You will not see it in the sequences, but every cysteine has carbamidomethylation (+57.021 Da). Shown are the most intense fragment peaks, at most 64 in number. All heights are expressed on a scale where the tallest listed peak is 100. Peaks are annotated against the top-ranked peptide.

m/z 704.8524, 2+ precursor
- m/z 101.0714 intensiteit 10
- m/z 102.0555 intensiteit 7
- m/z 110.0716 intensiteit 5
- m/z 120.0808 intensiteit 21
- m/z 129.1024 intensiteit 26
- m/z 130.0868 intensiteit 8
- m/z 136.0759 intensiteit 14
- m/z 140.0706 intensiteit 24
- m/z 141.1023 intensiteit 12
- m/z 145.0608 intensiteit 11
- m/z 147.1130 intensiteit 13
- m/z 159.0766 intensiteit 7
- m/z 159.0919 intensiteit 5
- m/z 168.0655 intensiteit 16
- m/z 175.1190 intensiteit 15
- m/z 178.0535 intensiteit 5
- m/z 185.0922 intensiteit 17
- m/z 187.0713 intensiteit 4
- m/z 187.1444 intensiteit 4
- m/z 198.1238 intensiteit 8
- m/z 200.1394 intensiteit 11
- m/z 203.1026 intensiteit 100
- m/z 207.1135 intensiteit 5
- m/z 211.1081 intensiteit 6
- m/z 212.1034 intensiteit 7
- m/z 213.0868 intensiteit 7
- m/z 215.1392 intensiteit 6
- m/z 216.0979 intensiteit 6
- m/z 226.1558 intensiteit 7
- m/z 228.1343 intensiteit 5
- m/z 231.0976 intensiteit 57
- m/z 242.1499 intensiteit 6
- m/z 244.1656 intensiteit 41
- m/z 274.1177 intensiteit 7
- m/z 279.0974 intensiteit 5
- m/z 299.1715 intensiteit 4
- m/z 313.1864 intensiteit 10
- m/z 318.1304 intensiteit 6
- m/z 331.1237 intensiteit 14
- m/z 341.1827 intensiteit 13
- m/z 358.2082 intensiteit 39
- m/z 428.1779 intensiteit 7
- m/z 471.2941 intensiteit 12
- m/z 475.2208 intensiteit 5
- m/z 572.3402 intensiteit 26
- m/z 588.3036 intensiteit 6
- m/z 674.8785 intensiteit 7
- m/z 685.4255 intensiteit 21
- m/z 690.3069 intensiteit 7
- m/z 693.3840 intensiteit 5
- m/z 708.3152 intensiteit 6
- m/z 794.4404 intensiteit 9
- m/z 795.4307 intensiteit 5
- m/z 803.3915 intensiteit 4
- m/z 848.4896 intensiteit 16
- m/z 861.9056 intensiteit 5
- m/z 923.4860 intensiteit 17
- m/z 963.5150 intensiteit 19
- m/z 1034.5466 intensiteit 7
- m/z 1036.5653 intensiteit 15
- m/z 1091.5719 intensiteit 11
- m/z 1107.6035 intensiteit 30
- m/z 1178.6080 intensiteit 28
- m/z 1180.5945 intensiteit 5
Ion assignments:
147.1130	y1 +K
244.1656	y2 +P
358.2082	y3 +N
471.2941	y4 +I
572.3402	y5 +T
685.4255	y6 +L
848.4896	y7 +Y
963.5150	y8 +N[Deamidated]
1034.5466	y9 +A
1091.5719	y10 +G
1178.6080	y11 +S
231.0976	b2 +TE
318.1304	b3 +S
129.1024	y1-H2O
130.0868	y1-NH3
226.1558	y2-H2O
341.1827	y3-NH3
213.0868	b2-H2O
428.1779	b5-H2O
203.1026	a2
145.0608	int(SG)
159.0766	int(AN[Deamidated]-CO)
187.0713	int(AN[Deamidated])
187.1444	int(LT-CO)
200.1394	int(IN-CO)
212.1034	int(NP)
215.1392	int(LT)
216.0979	int(SGA)
228.1343	int(IN)
279.0974	int(N[Deamidated]Y)
331.1237	int(SGAN[Deamidated])
102.0555	imm(E)
136.0759	imm(Y)
Rank 1: TESGAN[Deamidated]YLTINPK (very high, 99%)
PTMs: deamidation on N6 | Explained intensity: 65% | Bond coverage: 11 of 12 | Observed mass: 1407.690 Da | Order not shown by the fragments: T1-E2

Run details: Enzymatic digestion was performed using trypsin. Instrument: Q Exactive HF, HCD.